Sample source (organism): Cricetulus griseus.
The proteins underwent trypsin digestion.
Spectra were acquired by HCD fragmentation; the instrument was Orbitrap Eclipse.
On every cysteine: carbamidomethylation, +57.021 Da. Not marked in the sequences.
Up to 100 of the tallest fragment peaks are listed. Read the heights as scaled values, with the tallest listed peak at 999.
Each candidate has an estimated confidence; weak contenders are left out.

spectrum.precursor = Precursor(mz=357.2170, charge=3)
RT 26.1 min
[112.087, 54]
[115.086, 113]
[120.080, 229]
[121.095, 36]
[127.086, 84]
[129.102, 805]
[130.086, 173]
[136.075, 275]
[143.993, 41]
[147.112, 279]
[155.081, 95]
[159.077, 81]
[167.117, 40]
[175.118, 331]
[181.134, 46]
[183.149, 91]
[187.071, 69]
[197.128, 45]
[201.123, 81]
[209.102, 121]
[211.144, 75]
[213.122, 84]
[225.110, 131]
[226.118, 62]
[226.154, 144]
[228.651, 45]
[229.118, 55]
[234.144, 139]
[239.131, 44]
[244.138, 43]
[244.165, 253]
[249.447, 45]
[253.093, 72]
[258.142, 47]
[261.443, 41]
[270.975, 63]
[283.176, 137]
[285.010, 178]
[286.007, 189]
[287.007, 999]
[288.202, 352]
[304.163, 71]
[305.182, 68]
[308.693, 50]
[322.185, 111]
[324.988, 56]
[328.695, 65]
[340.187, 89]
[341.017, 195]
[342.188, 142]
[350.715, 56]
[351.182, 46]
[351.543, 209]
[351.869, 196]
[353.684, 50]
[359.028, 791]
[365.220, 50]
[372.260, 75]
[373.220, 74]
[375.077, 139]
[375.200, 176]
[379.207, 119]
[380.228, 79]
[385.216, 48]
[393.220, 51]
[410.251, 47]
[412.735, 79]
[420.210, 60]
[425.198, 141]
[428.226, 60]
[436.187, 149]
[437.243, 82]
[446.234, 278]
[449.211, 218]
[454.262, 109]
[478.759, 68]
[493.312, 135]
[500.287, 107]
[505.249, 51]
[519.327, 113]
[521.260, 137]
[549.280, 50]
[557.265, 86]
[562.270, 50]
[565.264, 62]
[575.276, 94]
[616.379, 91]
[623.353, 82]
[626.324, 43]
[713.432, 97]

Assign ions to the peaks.
120.08 [immonium F] | 129.10 [y1-H2O] | 130.09 [y1-NH3] | 147.11 [y1] | 211.14 [b2-NH3] | 244.17 [y2] | 308.69 [y5 2+] | 340.19 [b3-NH3] | 351.54 [precursor-NH3 3+] | 372.26 [y3] | 412.74 [y7-H2O 2+] | 454.26 [b4] | 519.33 [y4] | 616.38 [y5] | 713.43 [y6]

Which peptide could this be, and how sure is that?
KVEPPFKPK
Confidence in the match: confident
Alternatives: none
Likely interfering peptide: KPGPLEAAER (3+), giving 175.12 [y1] | 226.15 [b2] | 283.18 [b3] | 304.16 [y2] | 375.20 [y3] | 380.23 [b4] | 446.23 [y4] | 493.31 [b5] | 575.28 [y5]